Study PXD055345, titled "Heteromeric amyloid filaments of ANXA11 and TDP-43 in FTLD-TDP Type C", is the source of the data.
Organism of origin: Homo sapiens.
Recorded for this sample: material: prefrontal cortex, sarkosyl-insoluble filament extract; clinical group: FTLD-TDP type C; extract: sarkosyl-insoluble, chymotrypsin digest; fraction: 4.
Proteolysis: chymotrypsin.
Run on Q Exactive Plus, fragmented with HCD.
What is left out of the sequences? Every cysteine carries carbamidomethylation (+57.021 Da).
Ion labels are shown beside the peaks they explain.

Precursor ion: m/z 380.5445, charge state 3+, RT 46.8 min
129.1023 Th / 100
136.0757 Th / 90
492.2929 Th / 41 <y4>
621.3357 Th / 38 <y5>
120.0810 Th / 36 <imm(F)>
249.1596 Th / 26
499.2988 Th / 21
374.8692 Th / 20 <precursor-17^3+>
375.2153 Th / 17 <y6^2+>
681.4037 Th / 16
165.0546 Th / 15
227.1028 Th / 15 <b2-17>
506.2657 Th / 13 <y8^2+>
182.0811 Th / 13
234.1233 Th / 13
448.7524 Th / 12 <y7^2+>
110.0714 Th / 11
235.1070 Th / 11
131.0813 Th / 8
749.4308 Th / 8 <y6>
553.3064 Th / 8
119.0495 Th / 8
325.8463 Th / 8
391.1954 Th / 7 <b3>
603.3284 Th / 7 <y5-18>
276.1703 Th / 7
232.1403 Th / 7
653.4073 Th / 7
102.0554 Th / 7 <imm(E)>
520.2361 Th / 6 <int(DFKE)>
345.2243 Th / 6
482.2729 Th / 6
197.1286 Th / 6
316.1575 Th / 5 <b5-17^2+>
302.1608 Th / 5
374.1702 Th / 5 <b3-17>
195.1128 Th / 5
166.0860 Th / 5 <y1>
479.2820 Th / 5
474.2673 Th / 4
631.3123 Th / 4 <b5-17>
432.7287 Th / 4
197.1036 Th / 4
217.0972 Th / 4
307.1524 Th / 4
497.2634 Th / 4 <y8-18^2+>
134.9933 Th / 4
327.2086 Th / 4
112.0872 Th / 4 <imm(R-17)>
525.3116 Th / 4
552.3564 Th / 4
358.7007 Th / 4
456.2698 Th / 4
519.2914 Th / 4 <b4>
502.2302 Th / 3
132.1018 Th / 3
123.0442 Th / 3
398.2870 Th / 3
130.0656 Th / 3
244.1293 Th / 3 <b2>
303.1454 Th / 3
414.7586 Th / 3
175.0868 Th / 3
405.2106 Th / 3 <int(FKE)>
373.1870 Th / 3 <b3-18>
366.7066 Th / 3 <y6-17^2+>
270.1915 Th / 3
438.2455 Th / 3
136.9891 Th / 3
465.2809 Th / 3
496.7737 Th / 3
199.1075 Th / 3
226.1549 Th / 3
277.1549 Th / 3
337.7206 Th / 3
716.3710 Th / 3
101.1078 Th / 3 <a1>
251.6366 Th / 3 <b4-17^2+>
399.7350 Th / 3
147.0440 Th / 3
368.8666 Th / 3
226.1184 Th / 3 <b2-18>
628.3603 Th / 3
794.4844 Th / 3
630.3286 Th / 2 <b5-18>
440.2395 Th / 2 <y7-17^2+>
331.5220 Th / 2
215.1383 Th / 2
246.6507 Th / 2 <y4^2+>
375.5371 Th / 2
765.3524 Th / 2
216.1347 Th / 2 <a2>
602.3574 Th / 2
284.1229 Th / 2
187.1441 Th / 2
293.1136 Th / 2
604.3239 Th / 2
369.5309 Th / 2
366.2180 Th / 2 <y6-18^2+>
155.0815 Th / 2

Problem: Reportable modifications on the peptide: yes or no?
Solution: The answer is no.

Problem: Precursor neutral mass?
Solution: In daltons, 1138.612, from (m/z − 1.00728) × 3.

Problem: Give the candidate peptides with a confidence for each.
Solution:
* KDFKELGRF (very strong, 99%)